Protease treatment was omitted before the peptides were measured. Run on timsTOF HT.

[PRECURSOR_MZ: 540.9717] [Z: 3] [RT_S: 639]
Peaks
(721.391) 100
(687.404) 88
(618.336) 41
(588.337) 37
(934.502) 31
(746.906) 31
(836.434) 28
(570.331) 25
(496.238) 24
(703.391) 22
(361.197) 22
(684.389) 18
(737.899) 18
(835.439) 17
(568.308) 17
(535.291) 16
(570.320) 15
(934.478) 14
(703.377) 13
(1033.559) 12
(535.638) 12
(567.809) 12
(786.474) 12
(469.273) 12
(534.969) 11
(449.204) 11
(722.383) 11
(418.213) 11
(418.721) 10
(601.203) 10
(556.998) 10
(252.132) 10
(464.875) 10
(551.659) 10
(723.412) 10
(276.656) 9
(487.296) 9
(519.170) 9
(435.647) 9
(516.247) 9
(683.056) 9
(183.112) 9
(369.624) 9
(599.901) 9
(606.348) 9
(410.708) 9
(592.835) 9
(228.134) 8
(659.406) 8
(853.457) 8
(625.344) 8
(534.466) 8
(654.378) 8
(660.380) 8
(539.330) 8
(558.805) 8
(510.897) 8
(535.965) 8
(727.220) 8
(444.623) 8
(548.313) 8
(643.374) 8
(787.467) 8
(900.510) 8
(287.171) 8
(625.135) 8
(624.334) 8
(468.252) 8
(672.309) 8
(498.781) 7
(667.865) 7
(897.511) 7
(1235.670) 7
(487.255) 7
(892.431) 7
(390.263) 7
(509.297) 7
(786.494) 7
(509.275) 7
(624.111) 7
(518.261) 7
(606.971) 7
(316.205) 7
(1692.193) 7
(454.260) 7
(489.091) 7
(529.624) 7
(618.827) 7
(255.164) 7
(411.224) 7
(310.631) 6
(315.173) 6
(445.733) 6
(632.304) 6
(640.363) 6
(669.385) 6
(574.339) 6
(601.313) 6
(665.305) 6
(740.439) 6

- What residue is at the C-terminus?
  Lysine, K.

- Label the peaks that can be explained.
  y4 = 496.238; y5 = 624.334; y6 = 721.391; y6^2 = 361.197; y7 = 835.439; y7^2 = 418.213; y8 = 934.502; y9 = 1033.559; y10^2 = 567.809; y11 = 1235.670; y11^2 = 618.336; y12^2 = 667.865; y13^2 = 703.391; y14^2 = 746.906; b3 = 287.171; b5 = 487.296; b6 = 588.337; b7 = 687.404; b8 = 786.474; b9 = 900.510; b14^2 = 737.899; y6-H2O = 703.377; y10-H2O^2 = 558.805; b5-H2O = 469.273; b6-H2O = 570.320; b7-H2O = 669.385; a7 = 659.406; precursor-H2O^3 = 534.969; precursor-NH3^3 = 535.291; internal-PKYE = 518.261

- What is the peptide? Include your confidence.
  {"KSAVTTVVNPKYEGK": "99%"}

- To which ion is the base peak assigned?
  The identity of the m/z 721.391 peak is y6: the last 6 residues (PKYEGK), charge 1+.

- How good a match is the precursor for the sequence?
  Calculation gives m/z 540.9700, hence an error of +3.1 ppm.

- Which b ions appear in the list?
  b3, b5, b6, b7, b8, b9 and b14.

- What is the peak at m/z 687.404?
  m/z 687.404 = b7; the first 7 residues (KSAVTTV), charge 1+.